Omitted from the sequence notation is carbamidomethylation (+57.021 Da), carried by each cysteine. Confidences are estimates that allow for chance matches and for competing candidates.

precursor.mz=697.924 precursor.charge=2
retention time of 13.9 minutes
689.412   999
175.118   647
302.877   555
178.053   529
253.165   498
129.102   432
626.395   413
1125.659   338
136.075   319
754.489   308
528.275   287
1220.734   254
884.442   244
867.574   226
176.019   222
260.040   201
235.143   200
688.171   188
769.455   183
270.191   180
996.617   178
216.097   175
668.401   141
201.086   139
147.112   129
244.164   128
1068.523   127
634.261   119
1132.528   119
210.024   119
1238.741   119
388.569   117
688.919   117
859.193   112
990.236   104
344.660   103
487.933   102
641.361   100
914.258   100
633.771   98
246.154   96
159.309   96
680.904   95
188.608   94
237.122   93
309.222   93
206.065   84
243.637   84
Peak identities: 175.118: y(1)+, 246.154: y(2)+, 253.165: b(2)-NH3+, 270.191: b(2)+, 528.275: b(4)+, 626.395: y(6)+, 641.361: b(5)+, 688.919: parent-H2O++, 689.412: parent-NH3++, 754.489: y(7)+, 769.455: b(6)+, 867.574: y(8)+, 996.617: y(9)+, 1125.659: y(10)+, 1220.734: b(11)+
Call: LREELKPVALAR
Confidence: 99%
Mods: none; Molecular formula: C62H111N19O17; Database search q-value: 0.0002; Protein: Lipoamide acyltransferase component of branched-chain alpha-keto acid dehydrogenase complex, mitochondrial (Dbt, P53395); Protein positions: 290-301; Protein's organism: Mus musculus; Precursor neutral mass: 1393.833 Da; Order not shown by the fragments: L1-R2, P7-L10

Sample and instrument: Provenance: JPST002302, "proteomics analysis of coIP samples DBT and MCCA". The sample is from Mus musculus. The sample: genotype: wild type; treatment: anti-DBT antibody pull-down. Enzyme: trypsin. MS2 spectra: HCD, acquired on Q Exactive.